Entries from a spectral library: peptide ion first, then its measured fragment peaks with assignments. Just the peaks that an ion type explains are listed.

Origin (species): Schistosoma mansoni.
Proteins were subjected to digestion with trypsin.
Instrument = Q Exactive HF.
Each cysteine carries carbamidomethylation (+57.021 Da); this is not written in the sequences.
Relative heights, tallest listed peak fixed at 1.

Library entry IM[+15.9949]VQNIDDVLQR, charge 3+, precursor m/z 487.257
101.07;0.07 (imm. Q)
112.09;0.06 (imm. R-NH3)
158.09;0.08 (y1-NH3)
175.12;0.64 (y1)
261.13;0.54 (b2)
286.15;0.10 (y2-NH3)
303.18;0.15 (y2)
341.22;0.23 (internal VLQ)
360.19;0.17 (b3)
416.26;0.57 (y3)
515.33;0.50 (y4)
538.30;0.09 (b5-CH4SO)
602.30;0.24 (b5)
630.36;0.80 (y5)
745.38;1.00 (y6)
Confidence: 99%